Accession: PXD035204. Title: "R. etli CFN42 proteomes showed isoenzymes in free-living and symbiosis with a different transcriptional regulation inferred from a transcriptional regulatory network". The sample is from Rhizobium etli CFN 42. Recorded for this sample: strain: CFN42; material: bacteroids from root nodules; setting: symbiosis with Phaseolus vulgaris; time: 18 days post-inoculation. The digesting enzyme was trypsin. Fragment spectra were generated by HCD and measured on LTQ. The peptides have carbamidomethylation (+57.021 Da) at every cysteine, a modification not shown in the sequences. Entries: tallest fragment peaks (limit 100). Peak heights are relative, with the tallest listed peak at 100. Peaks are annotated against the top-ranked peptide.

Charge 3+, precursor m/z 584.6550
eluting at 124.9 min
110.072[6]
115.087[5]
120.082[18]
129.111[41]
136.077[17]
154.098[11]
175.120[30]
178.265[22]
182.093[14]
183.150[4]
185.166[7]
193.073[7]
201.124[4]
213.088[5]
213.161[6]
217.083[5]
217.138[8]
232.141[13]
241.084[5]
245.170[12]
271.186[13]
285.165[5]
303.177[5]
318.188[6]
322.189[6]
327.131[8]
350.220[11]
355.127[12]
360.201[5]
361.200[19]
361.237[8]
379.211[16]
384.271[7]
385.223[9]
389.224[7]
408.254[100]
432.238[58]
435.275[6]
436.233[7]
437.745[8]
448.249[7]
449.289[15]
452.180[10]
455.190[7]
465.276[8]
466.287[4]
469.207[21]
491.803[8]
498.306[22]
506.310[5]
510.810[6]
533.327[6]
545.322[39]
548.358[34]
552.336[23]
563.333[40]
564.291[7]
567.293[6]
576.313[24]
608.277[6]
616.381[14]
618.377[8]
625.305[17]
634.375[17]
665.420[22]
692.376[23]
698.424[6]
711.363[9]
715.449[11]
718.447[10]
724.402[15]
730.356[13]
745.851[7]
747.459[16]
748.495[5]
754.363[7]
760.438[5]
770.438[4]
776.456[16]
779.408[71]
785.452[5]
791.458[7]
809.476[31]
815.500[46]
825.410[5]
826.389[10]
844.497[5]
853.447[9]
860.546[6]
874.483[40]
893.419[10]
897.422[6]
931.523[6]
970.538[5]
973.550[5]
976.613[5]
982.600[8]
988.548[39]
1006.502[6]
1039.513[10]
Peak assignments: 175.120 -> y1; 322.189 -> y2; 435.275 -> y3; 506.310 -> y4; 563.333 -> y5; 692.376 -> y6; 779.408 -> y7; 213.161 -> b2; 350.220 -> b3; 449.289 -> b4; 548.358 -> b5; 760.438 -> b7; 874.483 -> b8; 437.745 -> b8²⁺; 973.550 -> b9; 185.166 -> a2; 327.131 -> int(PDN); 389.224 -> int(GALF); 110.072 -> immonium H; 120.082 -> immonium F
Rank 1: VLHVVPDNVSEGALFR - 0.99
PTMs: none
Chemical formula: C79H126N22O23
Error: +3.7 ppm
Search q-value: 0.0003
Species: Rhizobium etli